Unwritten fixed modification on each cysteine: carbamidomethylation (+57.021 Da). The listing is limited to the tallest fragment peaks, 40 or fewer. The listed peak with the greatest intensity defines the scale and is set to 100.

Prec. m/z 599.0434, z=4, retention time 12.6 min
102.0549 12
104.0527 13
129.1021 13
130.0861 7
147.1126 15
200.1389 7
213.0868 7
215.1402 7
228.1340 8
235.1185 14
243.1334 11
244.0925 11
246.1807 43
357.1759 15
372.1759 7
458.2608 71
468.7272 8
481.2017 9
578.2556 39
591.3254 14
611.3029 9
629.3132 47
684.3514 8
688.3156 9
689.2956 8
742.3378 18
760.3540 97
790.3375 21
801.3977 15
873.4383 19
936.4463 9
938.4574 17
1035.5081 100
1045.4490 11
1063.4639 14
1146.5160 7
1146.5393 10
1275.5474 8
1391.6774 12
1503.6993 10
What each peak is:
* 147.1126 = y1
* 246.1807 = y2
* 458.2608 = y4
* 688.3156 = y6
* 801.3977 = y7
* 938.4574 = y8
* 1035.5081 = y9
* 1391.6774 = y12
* 629.3132 = b5
* 760.3540 = b6
* 873.4383 = b7
* 129.1021 = y1-H2O
* 130.0861 = y1-NH3
* 1146.5393 = y10-H2O
* 1503.6993 = y13-NH3
* 611.3029 = b5-H2O
* 742.3378 = b6-H2O
* 200.1389 = int(NL-CO)
* 213.0868 = int(DP)
* 215.1402 = int(EL-CO)
* 228.1340 = int(NL)
* 235.1185 = int(PH)
* 243.1334 = int(EL)
* 244.0925 = int(EN)
* 357.1759 = int(IEN)
* 372.1759 = int(ELE)
* 481.2017 = int(HIDD)
* 578.2556 = int(PHIDD)
* 102.0549 = imm. E
* 104.0527 = imm. M
Match: KELEEMIENLEPHIDDPDVK
Chance of being right: 0.99
Theoretical neutral mass: 2392.1468 Da; Precursor mass error: -1.0 ppm; Cleavages seen: 11 of 19; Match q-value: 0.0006; Measured neutral mass: 2392.144 Da; Order taken from the database: K1-E5, N9-E11, P17-D18

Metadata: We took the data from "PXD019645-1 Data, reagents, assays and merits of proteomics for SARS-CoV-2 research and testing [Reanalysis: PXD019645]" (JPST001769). Cleavage enzyme: trypsin. Instrument | Orbitrap Fusion Lumos.